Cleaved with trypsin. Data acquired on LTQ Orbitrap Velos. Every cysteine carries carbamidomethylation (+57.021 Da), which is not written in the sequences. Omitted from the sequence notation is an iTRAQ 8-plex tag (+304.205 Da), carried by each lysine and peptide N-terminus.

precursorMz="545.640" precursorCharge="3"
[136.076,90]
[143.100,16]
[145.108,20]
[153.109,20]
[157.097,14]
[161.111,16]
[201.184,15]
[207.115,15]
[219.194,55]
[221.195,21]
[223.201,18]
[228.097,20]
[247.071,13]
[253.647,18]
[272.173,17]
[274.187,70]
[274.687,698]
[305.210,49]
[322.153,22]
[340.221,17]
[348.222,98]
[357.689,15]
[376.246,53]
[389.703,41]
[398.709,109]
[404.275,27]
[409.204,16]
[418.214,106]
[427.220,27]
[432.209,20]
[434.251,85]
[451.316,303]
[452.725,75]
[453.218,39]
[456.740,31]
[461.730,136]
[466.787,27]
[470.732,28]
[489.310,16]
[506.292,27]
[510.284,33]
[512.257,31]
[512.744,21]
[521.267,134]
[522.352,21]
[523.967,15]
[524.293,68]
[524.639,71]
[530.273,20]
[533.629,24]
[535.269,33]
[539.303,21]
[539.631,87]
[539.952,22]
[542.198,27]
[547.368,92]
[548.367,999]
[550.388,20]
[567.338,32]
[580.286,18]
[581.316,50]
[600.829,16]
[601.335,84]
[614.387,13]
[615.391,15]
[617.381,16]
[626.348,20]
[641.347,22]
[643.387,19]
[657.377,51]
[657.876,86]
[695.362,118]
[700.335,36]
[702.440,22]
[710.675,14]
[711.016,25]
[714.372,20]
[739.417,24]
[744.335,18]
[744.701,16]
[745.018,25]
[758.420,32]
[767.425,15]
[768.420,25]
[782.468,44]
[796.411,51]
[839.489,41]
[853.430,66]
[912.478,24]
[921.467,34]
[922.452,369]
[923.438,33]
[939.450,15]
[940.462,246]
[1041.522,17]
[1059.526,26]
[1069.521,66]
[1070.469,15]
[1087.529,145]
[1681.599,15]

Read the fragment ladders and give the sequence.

The precursor appears at m/z 545.640 with charge 3+; its neutral mass is 1633.898 Da.

In the y series, reading runs from the C-terminus and begins at water plus a proton (19.018):
y1 451.316: +432.298 = K(+304.21)
y2 548.367: +97.051 = P
y4 782.468: +234.101 = a mass that would fit A + Y, or F + S, or H + P
y5 839.489: +57.021 = G
Remainder from the last y ion to MH+: 795.42 = residues left unassigned

From a start of one proton (1.007), the b ions read from the N-terminal end:
b1 434.251: +433.244 = E with the terminal +304.21
b2 581.316: +147.065 = F
b3 695.362: +114.046 = N
b4 796.411: +101.049 = T
b5 853.430: +57.019 = G
b6 940.462: +87.032 = S
b7 1087.529: +147.067 = F
Whole peptide (MH+, less water) minus the last b ion: 529.37 = a mass that would fit K(+304.21) + P

Match = EFNTGSFPK, mass (calc.) = 1633.893 Da.

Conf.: 99%
Peak annotations:
  451.316 y1
  548.367 y2
  274.687 y2^2+
  348.222 y3^2+
  782.468 y4
  839.489 y5
  434.251 b1
  581.316 b2
  695.362 b3
  796.411 b4
  853.430 b5
  940.462 b6
  1087.529 b7
  922.452 b6-18
  923.438 b6-17
  1069.521 b7-18
  768.420 a4
  539.631 parent-18^3+
  305.210 tag ion